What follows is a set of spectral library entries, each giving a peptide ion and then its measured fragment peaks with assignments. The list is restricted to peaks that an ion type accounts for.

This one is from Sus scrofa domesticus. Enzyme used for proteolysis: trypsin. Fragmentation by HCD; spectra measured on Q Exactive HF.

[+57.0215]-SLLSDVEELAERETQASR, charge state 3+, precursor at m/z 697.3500
158.092 [1] y1-NH3, 175.119 [6] y1,
185.129 [9] int(LA), 201.123 [3] int(LS),
229.118 [2] int(VE), 230.150 [78] a2,
240.134 [5] b2-H2O, 245.125 [2] y2-NH3,
258.145 [26] b2, 333.189 [2] y3,
358.162 [1] int(VEE), 371.230 [3] b3,
424.224 [4] y7(2+), 431.179 [2] int(SDVE),
524.263 [2] y9(2+), 562.297 [4] y5,
580.806 [9] y10(2+), 636.324 [1] y11-H2O(2+),
645.326 [7] y11(2+), 691.336 [3] y6,
701.336 [1] y12-NH3(2+), 709.849 [10] y12(2+),
759.382 [23] y13(2+), 808.387 [1] y14-NH3(2+),
816.896 [13] y14(2+), 817.398 [14] y14(2+) 13C,
851.410 [4] y15-H2O(2+), 860.412 [64] y15(2+),
907.947 [8] y16-H2O(2+), 908.450 [10] y16-H2O(2+) 13C,
916.954 [100] y16(2+), 959.449 [4] y8-NH3,
973.492 [3] y17(2+), 973.996 [5] y17(2+) 13C,
1030.485 [11] y9-NH3, 1143.579 [3] y10-NH3,
1272.622 [3] y11-NH3, 1401.666 [2] y12-NH3
Assignment confidence: 85%